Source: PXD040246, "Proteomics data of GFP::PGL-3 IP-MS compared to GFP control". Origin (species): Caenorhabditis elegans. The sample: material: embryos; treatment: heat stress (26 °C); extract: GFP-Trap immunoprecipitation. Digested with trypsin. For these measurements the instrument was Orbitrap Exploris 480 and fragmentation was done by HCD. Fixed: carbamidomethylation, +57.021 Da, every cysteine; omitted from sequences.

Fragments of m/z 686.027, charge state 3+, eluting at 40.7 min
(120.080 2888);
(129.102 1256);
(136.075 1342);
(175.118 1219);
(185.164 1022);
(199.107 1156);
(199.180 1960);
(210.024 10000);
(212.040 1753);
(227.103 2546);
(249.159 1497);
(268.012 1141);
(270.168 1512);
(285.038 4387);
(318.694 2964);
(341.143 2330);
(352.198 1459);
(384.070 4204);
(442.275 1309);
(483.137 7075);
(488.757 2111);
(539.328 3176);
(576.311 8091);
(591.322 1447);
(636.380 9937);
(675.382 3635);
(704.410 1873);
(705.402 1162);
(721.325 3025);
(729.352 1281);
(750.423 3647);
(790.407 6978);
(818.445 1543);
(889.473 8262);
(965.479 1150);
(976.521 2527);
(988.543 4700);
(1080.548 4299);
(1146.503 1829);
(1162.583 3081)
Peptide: TIHPAAINFDPENPPPVAR
Confidence: 0.99
Modified residues: none | Monoisotopic mass: 2055.0538 Da | Explained intensity: 35% | Cleavages seen: 10 of 18 | Protein: BED-type domain-containing protein (bed-1, Q56VX2) | Location: 97-115 | Organism: Caenorhabditis elegans
Interpreted peaks: 175.118: y_1, 442.275: y_4, 539.328: y_5, 270.168: y_5 2+, 636.380: y_6, 318.694: y_6 2+, 750.423: y_7, 976.521: y_9, 488.757: y_9 2+, 352.198: b_3, 591.322: b_6, 704.410: b_7, 818.445: b_8, 1080.548: b_10, 341.143: internal PEN, 120.080: imm. F